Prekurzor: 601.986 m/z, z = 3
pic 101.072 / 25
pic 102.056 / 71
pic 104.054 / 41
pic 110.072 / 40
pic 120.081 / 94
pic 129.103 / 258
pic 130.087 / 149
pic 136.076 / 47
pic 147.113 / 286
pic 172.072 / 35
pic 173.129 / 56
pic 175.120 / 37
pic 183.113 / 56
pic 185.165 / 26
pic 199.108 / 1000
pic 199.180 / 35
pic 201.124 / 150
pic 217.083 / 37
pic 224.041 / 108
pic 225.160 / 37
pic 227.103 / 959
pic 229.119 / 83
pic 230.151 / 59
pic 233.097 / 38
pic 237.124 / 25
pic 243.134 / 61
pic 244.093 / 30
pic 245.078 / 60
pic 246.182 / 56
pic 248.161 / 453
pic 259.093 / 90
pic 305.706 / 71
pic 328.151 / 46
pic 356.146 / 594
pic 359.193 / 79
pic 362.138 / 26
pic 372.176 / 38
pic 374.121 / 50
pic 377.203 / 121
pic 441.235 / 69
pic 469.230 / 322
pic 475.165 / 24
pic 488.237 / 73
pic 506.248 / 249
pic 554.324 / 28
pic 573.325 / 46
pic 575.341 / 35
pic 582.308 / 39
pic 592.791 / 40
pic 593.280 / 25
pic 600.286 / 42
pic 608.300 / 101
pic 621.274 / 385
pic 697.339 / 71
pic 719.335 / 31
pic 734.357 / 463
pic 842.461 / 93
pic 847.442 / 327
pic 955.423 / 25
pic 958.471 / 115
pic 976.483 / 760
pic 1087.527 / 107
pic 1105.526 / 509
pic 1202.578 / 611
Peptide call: EPEIIDVATLLTSM[+15.9949]GAK
Conf.: fairly confident, 85%
PTMs: oxidation on M14
Molecular formula: C78H134N18O28S
Explained intensity: 40%
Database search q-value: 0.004
Taxon: Bacillus subtilis
Order taken from the database: E1-P2, V7-A16
Peak assignments: 199.108 is a2 | 227.103 is b2 | 356.146 is b3 | 469.230 is b4 | 147.113 is y1 | 129.103 is y1-H2O | 201.124 is y2-NH3 | 130.087 is y1-NH3 | 697.339 is b6 | 102.056 is a1 | 441.235 is a4 | 328.151 is a3 | 104.054 is M immonium | 582.308 is b5

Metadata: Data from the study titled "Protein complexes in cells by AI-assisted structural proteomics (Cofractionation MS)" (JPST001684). This one is from Bacillus subtilis subsp. subtilis str. 168. Sample conditions: strain: 168. The protease used was trypsin. Acquisition was done on Q Exactive.